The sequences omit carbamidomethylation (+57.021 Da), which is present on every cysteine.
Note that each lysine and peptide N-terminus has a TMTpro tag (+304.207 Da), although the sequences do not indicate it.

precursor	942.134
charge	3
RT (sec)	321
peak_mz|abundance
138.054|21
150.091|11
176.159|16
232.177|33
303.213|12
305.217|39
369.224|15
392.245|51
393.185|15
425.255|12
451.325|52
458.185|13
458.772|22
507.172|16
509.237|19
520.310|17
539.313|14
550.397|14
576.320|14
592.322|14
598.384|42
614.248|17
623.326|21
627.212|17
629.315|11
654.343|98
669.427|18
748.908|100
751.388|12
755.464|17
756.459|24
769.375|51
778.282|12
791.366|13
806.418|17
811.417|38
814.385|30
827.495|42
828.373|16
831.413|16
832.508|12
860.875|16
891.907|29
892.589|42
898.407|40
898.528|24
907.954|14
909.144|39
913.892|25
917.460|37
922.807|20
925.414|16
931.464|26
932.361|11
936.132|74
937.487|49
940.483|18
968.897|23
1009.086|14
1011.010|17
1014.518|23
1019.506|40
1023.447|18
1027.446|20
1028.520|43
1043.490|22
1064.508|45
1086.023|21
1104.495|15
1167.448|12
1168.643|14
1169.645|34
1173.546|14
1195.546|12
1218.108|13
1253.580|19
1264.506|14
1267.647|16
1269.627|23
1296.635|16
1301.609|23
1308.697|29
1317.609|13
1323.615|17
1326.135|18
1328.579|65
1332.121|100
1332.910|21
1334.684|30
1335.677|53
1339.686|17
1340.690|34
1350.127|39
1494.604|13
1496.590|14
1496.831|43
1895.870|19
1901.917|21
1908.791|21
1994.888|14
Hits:
1) SFDDEESVDGNRPSSAASAFK (99%)
Modifications: only the fixed ones
Formula: C108[13C]14H188N28[15N]4O44
Calculated monoisotopic mass: 2823.3808 Da
Explained intensity: 37%
Bond coverage: 15 of 20
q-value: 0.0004
From protein: CLIP-associating protein 2 (CLASP2, O75122)
Location: 8-28
Taxon: Homo sapiens
Order not fixed by the main ion series: S7-V8, G10-R12, P13-S15
Peaks accounted for: {"y1": 451.325, "y2": 598.384, "y3": 669.427, "y4": 756.459, "y5": 827.495, "y6": 898.528, "y9": 1169.645, "y12": 1496.831, "y12++": 748.908, "y13++": 806.418, "y17++": 1028.520, "y18++": 1086.023, "b1": 392.245, "b2": 539.313, "b3": 654.343, "b4": 769.375, "b5": 898.407, "b6": 1027.446, "b9": 1328.579, "b12++": 828.373, "y9-H2O++": 576.320, "y17-H2O++": 1019.506, "b8-H2O": 1195.546, "precursor-H2O+++": 936.132, "int(FDDE)": 507.172}

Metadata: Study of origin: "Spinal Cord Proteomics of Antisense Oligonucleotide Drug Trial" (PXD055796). The material is from Homo sapiens. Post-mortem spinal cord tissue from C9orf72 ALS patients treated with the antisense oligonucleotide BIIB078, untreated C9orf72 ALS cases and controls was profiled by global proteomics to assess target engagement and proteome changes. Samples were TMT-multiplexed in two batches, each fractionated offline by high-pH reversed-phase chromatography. Experimental condition: run type: fraction series; material: spinal cord tissue; extract: high-pH reversed-phase peptide fraction; fraction: 58. The proteins had been digested by trypsin. Instrument: Orbitrap Astral, HCD.